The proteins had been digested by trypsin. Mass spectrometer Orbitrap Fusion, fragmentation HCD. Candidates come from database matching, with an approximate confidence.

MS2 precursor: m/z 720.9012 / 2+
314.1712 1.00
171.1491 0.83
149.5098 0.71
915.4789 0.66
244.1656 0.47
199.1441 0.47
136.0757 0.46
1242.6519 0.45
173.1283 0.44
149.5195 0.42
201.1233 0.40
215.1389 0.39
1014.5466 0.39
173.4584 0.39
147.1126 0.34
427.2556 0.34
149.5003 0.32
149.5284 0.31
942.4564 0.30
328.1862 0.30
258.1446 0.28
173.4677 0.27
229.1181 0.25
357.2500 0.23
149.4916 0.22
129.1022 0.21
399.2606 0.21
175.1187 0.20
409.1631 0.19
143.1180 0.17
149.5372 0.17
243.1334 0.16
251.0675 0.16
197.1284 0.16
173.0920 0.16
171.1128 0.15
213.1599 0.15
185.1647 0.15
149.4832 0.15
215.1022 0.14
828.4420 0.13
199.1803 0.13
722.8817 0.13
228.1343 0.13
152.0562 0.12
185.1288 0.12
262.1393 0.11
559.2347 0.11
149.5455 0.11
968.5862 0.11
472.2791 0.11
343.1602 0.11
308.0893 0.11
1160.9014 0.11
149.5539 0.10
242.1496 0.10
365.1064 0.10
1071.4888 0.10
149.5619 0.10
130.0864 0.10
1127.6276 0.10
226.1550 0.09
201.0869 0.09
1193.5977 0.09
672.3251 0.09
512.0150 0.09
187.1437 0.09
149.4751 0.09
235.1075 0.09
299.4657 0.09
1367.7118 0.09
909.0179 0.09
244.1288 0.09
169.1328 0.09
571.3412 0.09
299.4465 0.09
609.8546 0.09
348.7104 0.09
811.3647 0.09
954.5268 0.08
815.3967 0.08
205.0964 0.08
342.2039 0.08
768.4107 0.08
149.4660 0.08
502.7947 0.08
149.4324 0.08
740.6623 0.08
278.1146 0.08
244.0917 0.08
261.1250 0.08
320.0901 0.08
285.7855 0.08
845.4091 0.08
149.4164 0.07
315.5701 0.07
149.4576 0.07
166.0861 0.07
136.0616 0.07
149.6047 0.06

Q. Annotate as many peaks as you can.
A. 147.1126: y_1, 244.1656: y_2, 357.2500: y_3, 472.2791: y_4, 571.3412: y_5, 828.4420: y_7, 915.4789: y_8, 1014.5466: y_9, 1127.6276: y_10, 1242.6519: y_11, 199.1441: b_2, 314.1712: b_3, 427.2556: b_4, 129.1022: y_1-H2O, 130.0864: y_1-NH3, 226.1550: y_2-H2O, 171.1491: a_2, 399.2606: a_4, 328.1862: int(VDL), 343.1602: int(QVD)

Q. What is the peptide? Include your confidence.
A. VVDLVSEQVDLPK, probability 0.99

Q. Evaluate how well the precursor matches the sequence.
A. Expected m/z 720.9009; deviation +0.5 ppm.

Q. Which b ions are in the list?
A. b2, b3 and b4.